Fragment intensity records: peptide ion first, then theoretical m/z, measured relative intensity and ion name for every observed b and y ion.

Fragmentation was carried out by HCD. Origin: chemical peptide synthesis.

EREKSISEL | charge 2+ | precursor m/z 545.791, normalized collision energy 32
> m/z: 132.102 Int.: 310 "y1+"
> m/z: 261.145 Int.: 150 "y2+"
> m/z: 286.151 Int.: 90 "b2+"
> m/z: 315.664 Int.: 80 "b5++"
> m/z: 348.177 Int.: 270 "y3+"
> m/z: 372.206 Int.: 170 "b6++"
> m/z: 415.194 Int.: 140 "b3+"
> m/z: 415.722 Int.: 170 "b7++"
> m/z: 480.243 Int.: 799 "b8++"
> m/z: 481.269 Int.: 140 "y8++"
> m/z: 543.289 Int.: 370 "b4+"
> m/z: 630.321 Int.: 490 "b5+"
> m/z: 743.405 Int.: 999 "b6+"
> m/z: 830.437 Int.: 460 "b7+"
> m/z: 959.479 Int.: 440 "b8+"

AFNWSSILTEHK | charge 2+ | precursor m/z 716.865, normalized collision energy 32
> m/z: 147.113 Int.: 80 "y1+"
> m/z: 219.113 Int.: 529 "b2+"
> m/z: 284.172 Int.: 480 "y2+"
> m/z: 333.156 Int.: 519 "b3+"
> m/z: 413.214 Int.: 140 "y3+"
> m/z: 514.262 Int.: 370 "y4+"
> m/z: 519.235 Int.: 70 "b4+"
> m/z: 550.790 Int.: 60 "y9++"
> m/z: 606.267 Int.: 30 "b5+"
> m/z: 607.812 Int.: 90 "y10++"
> m/z: 627.346 Int.: 350 "y5+"
> m/z: 681.346 Int.: 80 "y11++"
> m/z: 740.430 Int.: 190 "y6+"
> m/z: 827.462 Int.: 470 "y7+"
> m/z: 914.494 Int.: 999 "y8+"
> m/z: 1100.573 Int.: 390 "y9+"
> m/z: 1214.616 Int.: 230 "y10+"

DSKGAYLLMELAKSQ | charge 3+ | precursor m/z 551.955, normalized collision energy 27
> m/z: 147.076 Int.: 140 "y1+"
> m/z: 234.108 Int.: 200 "y2+"
> m/z: 273.666 Int.: 50 "y5++"
> m/z: 331.161 Int.: 20 "b3+"
> m/z: 338.187 Int.: 20 "y6++"
> m/z: 362.203 Int.: 330 "y3+"
> m/z: 368.187 Int.: 130 "b7++"
> m/z: 403.707 Int.: 350 "y7++"
> m/z: 424.729 Int.: 250 "b8++"
> m/z: 433.241 Int.: 869 "y4+"
> m/z: 459.220 Int.: 50 "b5+"
> m/z: 460.250 Int.: 60 "y8++"
> m/z: 490.250 Int.: 120 "b9++"
> m/z: 546.325 Int.: 869 "y5+"
> m/z: 554.771 Int.: 120 "b10++"
> m/z: 611.313 Int.: 20 "b11++"
> m/z: 622.283 Int.: 290 "b6+"
> m/z: 675.367 Int.: 899 "y6+"
> m/z: 735.367 Int.: 999 "b7+"
> m/z: 754.395 Int.: 40 "b14++"
> m/z: 806.408 Int.: 609 "y7+"
> m/z: 848.451 Int.: 939 "b8+"
> m/z: 919.492 Int.: 60 "y8+"
> m/z: 979.492 Int.: 160 "b9+"
> m/z: 1108.534 Int.: 180 "b10+"

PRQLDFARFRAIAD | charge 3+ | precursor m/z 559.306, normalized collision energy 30
> m/z: 134.045 Int.: 70 "y1+"
> m/z: 205.082 Int.: 70 "y2+"
> m/z: 254.161 Int.: 50 "b2+"
> m/z: 305.669 Int.: 10 "b5++"
> m/z: 460.259 Int.: 10 "y8++"
> m/z: 492.772 Int.: 30 "b8++"
> m/z: 533.793 Int.: 999 "y9++"
> m/z: 545.304 Int.: 50 "y5+"
> m/z: 591.307 Int.: 20 "y10++"
> m/z: 610.331 Int.: 509 "b5+"
> m/z: 647.849 Int.: 20 "y11++"
> m/z: 692.373 Int.: 30 "y6+"
> m/z: 711.878 Int.: 110 "y12++"
> m/z: 757.399 Int.: 20 "b6+"

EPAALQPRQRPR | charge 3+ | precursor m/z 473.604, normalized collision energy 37
> m/z: 175.119 Int.: 90 "y1+"
> m/z: 227.103 Int.: 10 "b2+"
> m/z: 272.172 Int.: 140 "y2+"
> m/z: 278.669 Int.: 20 "y4++"
> m/z: 356.720 Int.: 10 "y5++"
> m/z: 405.246 Int.: 210 "y6++"
> m/z: 428.273 Int.: 10 "y3+"
> m/z: 469.276 Int.: 220 "y7++"
> m/z: 525.818 Int.: 460 "y8++"
> m/z: 556.331 Int.: 30 "y4+"
> m/z: 561.336 Int.: 539 "y9++"
> m/z: 596.855 Int.: 999 "y10++"
> m/z: 622.847 Int.: 70 "b11++"
> m/z: 645.381 Int.: 40 "y11++"
> m/z: 809.485 Int.: 20 "y6+"

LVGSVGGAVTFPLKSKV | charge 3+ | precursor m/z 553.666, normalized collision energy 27
> m/z: 213.160 Int.: 450 "b2+"
> m/z: 246.181 Int.: 30 "y2+"
> m/z: 270.181 Int.: 50 "b3+"
> m/z: 333.213 Int.: 70 "y3+"
> m/z: 336.226 Int.: 50 "y6++"
> m/z: 357.213 Int.: 40 "b4+"
> m/z: 409.760 Int.: 20 "y7++"
> m/z: 456.282 Int.: 10 "b5+"
> m/z: 460.284 Int.: 20 "y8++"
> m/z: 461.308 Int.: 40 "y4+"
> m/z: 509.818 Int.: 20 "y9++"
> m/z: 545.337 Int.: 10 "y10++"
> m/z: 573.848 Int.: 50 "y11++"
> m/z: 602.358 Int.: 270 "y12++"
> m/z: 651.893 Int.: 120 "y13++"
> m/z: 671.445 Int.: 190 "y6+"
> m/z: 695.409 Int.: 70 "y14++"
> m/z: 723.919 Int.: 999 "y15++"
> m/z: 773.454 Int.: 120 "y16++"
> m/z: 818.513 Int.: 60 "y7+"
> m/z: 919.561 Int.: 110 "y8+"
> m/z: 1018.630 Int.: 50 "y9+"
> m/z: 1089.667 Int.: 10 "y10+"
> m/z: 1146.688 Int.: 20 "y11+"
> m/z: 1203.710 Int.: 50 "y12+"

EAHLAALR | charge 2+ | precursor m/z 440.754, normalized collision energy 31
> m/z: 175.119 Int.: 210 "y1+"
> m/z: 201.087 Int.: 10 "b2+"
> m/z: 288.203 Int.: 40 "y2+"
> m/z: 338.146 Int.: 350 "b3+"
> m/z: 340.714 Int.: 729 "y6++"
> m/z: 359.240 Int.: 160 "y3+"
> m/z: 376.232 Int.: 100 "y7++"
> m/z: 430.277 Int.: 999 "y4+"
> m/z: 451.230 Int.: 40 "b4+"
> m/z: 522.267 Int.: 20 "b5+"
> m/z: 543.361 Int.: 969 "y5+"
> m/z: 593.304 Int.: 20 "b6+"
> m/z: 680.420 Int.: 130 "y6+"
> m/z: 751.457 Int.: 10 "y7+"

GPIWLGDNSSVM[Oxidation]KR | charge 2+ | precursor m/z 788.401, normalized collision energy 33
> m/z: 155.081 Int.: 754 "b2+"
> m/z: 175.119 Int.: 204 "y1+"
> m/z: 268.166 Int.: 489 "b3+"
> m/z: 303.214 Int.: 61 "y2+"
> m/z: 419.216 Int.: 10 "y7++"
> m/z: 450.249 Int.: 51 "y3+"
> m/z: 454.245 Int.: 398 "b4+"
> m/z: 505.240 Int.: 92 "y9++"
> m/z: 549.318 Int.: 61 "y4+"
> m/z: 561.782 Int.: 102 "y10++"
> m/z: 567.329 Int.: 214 "b5+"
> m/z: 624.350 Int.: 20 "b6+"
> m/z: 636.350 Int.: 61 "y5+"
> m/z: 654.822 Int.: 204 "y11++"
> m/z: 711.364 Int.: 20 "y12++"
> m/z: 723.382 Int.: 71 "y6+"
> m/z: 739.377 Int.: 20 "b7+"
> m/z: 759.890 Int.: 10 "y13++"
> m/z: 837.425 Int.: 224 "y7+"
> m/z: 952.452 Int.: 102 "y8+"
> m/z: 1009.473 Int.: 999 "y9+"
> m/z: 1122.557 Int.: 510 "y10+"
> m/z: 1308.636 Int.: 214 "y11+"
> m/z: 1421.721 Int.: 41 "y12+"

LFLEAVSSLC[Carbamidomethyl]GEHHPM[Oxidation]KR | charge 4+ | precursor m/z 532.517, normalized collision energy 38
> m/z: 175.119 Int.: 470 "y1+"
> m/z: 261.160 Int.: 739 "b2+"
> m/z: 274.155 Int.: 30 "y4++"
> m/z: 303.214 Int.: 110 "y2+"
> m/z: 342.684 Int.: 60 "y5++"
> m/z: 374.244 Int.: 70 "b3+"
> m/z: 389.843 Int.: 50 "y9+++"
> m/z: 411.214 Int.: 150 "y6++"
> m/z: 427.538 Int.: 20 "y10+++"
> m/z: 450.249 Int.: 50 "y3+"
> m/z: 503.286 Int.: 70 "b4+"
> m/z: 504.246 Int.: 280 "y8++"
> m/z: 547.302 Int.: 999 "y4+"
> m/z: 574.324 Int.: 150 "b5+"
> m/z: 584.261 Int.: 609 "y9++"
> m/z: 585.275 Int.: 60 "y15+++"
> m/z: 640.803 Int.: 250 "y10++"
> m/z: 673.392 Int.: 60 "b6+"
> m/z: 684.361 Int.: 480 "y5+"
> m/z: 727.835 Int.: 689 "y12++"
> m/z: 777.369 Int.: 140 "y13++"
> m/z: 812.888 Int.: 200 "y14++"
> m/z: 821.420 Int.: 150 "y6+"
> m/z: 877.409 Int.: 120 "y15++"
> m/z: 950.463 Int.: 40 "y7+"
> m/z: 1007.484 Int.: 130 "y8+"
> m/z: 1167.515 Int.: 80 "y9+"
> m/z: 1454.663 Int.: 20 "y12+"

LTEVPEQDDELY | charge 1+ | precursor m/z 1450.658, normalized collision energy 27
> m/z: 344.182 Int.: 50 "b3+"
> m/z: 443.250 Int.: 50 "b4+"
> m/z: 669.345 Int.: 20 "b6+"
> m/z: 782.320 Int.: 60 "y6+"
> m/z: 797.404 Int.: 40 "b7+"
> m/z: 912.431 Int.: 30 "b8+"
> m/z: 1008.416 Int.: 999 "y8+"
> m/z: 1027.458 Int.: 30 "b9+"
> m/z: 1107.484 Int.: 90 "y9+"
> m/z: 1156.500 Int.: 100 "b10+"
> m/z: 1269.584 Int.: 90 "b11+"

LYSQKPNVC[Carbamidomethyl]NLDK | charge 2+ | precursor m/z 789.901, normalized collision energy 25
> m/z: 147.113 Int.: 80 "y1+"
> m/z: 262.140 Int.: 100 "y2+"
> m/z: 277.155 Int.: 170 "b2+"
> m/z: 364.187 Int.: 40 "b3+"
> m/z: 375.224 Int.: 30 "y3+"
> m/z: 489.267 Int.: 40 "y4+"
> m/z: 492.245 Int.: 120 "b4+"
> m/z: 544.282 Int.: 40 "y9++"
> m/z: 608.311 Int.: 30 "y10++"
> m/z: 620.340 Int.: 130 "b5+"
> m/z: 649.297 Int.: 90 "y5+"
> m/z: 651.827 Int.: 470 "y11++"
> m/z: 659.335 Int.: 10 "b11++"
> m/z: 716.848 Int.: 30 "b12++"
> m/z: 733.359 Int.: 140 "y12++"
> m/z: 748.366 Int.: 20 "y6+"
> m/z: 862.409 Int.: 20 "y7+"
> m/z: 930.504 Int.: 60 "b8+"
> m/z: 959.461 Int.: 999 "y8+"
> m/z: 1087.556 Int.: 170 "y9+"
> m/z: 1090.535 Int.: 20 "b9+"
> m/z: 1204.578 Int.: 10 "b10+"
> m/z: 1215.615 Int.: 20 "y10+"
> m/z: 1302.647 Int.: 120 "y11+"
> m/z: 1317.662 Int.: 50 "b11+"
> m/z: 1432.689 Int.: 70 "b12+"

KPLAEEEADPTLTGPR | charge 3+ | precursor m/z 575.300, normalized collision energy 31
> m/z: 175.119 Int.: 50 "y1+"
> m/z: 226.155 Int.: 60 "b2+"
> m/z: 272.172 Int.: 60 "y2+"
> m/z: 329.193 Int.: 290 "y3+"
> m/z: 334.684 Int.: 20 "b6++"
> m/z: 339.239 Int.: 110 "b3+"
> m/z: 371.216 Int.: 729 "y7++"
> m/z: 399.206 Int.: 60 "b7++"
> m/z: 410.276 Int.: 120 "b4+"
> m/z: 428.730 Int.: 30 "y8++"
> m/z: 430.241 Int.: 749 "y4+"
> m/z: 434.724 Int.: 30 "b8++"
> m/z: 492.238 Int.: 70 "b9++"
> m/z: 539.319 Int.: 170 "b5+"
> m/z: 543.325 Int.: 569 "y5+"
> m/z: 591.288 Int.: 20 "b11++"
> m/z: 644.373 Int.: 460 "y6+"
> m/z: 668.361 Int.: 300 "b6+"
> m/z: 741.425 Int.: 999 "y7+"
> m/z: 797.404 Int.: 430 "b7+"
> m/z: 798.399 Int.: 130 "y15++"
> m/z: 856.452 Int.: 120 "y8+"
> m/z: 868.441 Int.: 230 "b8+"
> m/z: 927.489 Int.: 40 "y9+"
> m/z: 983.468 Int.: 659 "b9+"
> m/z: 1181.568 Int.: 60 "b11+"